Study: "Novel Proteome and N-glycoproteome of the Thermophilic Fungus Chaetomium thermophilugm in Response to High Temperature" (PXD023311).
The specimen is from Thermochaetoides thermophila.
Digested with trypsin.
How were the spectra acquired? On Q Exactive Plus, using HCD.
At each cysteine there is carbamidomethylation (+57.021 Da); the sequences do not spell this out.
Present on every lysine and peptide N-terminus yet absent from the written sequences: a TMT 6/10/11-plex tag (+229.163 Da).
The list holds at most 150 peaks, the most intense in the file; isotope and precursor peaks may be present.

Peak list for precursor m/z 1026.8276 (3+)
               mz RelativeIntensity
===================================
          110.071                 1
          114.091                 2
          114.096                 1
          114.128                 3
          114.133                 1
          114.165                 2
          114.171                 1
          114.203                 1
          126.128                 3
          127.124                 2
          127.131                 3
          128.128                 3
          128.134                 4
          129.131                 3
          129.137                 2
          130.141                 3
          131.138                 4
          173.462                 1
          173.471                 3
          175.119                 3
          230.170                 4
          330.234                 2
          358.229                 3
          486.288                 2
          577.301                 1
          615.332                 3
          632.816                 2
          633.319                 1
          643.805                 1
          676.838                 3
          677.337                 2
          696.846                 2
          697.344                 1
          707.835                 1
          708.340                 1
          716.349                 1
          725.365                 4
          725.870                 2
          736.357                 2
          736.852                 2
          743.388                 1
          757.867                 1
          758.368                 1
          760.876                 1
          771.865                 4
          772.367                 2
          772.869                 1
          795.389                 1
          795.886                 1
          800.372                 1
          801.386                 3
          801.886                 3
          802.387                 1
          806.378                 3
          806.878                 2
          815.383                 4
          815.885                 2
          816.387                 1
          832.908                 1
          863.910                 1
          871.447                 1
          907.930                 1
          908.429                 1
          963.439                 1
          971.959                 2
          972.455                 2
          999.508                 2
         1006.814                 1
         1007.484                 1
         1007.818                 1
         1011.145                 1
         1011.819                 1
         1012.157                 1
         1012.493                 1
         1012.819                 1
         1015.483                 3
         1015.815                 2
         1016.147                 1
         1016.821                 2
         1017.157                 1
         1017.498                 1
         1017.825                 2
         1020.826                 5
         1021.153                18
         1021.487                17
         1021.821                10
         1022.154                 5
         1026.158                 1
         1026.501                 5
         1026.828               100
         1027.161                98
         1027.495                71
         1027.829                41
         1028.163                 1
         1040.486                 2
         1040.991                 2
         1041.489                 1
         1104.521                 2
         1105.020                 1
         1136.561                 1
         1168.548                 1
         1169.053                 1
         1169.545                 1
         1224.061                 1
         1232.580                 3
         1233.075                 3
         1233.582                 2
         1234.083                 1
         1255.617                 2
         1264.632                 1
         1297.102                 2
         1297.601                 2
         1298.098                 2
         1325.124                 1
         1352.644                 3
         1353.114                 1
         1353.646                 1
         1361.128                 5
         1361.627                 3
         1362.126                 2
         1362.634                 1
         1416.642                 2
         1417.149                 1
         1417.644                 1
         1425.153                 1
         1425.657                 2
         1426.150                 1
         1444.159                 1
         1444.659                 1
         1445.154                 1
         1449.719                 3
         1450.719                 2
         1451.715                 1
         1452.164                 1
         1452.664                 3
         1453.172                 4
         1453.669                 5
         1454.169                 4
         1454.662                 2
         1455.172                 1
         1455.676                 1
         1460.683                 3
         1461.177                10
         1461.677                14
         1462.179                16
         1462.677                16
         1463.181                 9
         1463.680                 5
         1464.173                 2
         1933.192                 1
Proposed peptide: unassigned
Measured neutral mass: 3077.461 Da